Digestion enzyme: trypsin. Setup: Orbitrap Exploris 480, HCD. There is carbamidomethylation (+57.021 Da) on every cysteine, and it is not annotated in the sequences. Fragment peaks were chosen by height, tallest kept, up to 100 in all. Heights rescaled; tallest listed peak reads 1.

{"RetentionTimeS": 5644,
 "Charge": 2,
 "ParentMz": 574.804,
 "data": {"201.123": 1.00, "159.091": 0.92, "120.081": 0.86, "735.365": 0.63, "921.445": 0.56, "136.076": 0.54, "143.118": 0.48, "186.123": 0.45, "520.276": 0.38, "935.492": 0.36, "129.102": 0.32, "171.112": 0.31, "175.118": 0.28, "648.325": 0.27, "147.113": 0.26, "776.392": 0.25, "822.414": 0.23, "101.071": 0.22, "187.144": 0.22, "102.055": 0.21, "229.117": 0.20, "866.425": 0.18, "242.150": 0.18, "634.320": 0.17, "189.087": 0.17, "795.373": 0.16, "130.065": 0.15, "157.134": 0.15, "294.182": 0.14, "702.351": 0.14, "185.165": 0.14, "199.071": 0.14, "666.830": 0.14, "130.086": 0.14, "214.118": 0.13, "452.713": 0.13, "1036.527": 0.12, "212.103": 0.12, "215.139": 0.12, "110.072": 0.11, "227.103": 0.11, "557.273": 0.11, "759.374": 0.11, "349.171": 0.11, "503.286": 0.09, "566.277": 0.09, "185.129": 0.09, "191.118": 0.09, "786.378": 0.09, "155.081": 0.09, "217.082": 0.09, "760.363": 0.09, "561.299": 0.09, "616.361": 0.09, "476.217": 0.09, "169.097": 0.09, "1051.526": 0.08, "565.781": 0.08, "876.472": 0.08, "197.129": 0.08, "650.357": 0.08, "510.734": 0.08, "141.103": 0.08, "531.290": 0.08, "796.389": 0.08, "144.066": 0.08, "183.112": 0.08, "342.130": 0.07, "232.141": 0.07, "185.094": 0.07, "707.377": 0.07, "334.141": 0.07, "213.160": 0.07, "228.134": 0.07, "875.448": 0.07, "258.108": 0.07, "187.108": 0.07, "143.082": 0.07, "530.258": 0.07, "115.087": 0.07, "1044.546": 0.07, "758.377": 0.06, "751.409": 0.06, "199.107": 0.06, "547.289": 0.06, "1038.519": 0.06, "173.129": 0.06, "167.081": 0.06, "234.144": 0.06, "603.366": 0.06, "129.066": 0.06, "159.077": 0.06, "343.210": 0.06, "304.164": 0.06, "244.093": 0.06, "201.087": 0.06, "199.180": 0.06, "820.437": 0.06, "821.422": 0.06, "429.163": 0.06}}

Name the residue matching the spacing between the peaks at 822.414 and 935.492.
Gap: 113.078 | Match: leucine or isoleucine (L/I) | Residue mass: 113.084

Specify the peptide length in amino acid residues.
10 amino acid residues.

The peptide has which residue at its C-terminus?
R, that is, arginine.

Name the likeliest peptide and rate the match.
NVLDNTIFGR
ID confidence: 0.95
Other contenders: none

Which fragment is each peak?
120.081,Imm-F
175.118,y1
186.123,a2
214.118,b2
232.141,y2
707.377,y6
822.414,y7
935.492,y8
Probable co-eluting peptide: AVAALEQYVQSSGLER (3+, m/z 574.30): b2 171.112, b3 242.150, y5 561.299, y7 776.392, y9 1038.519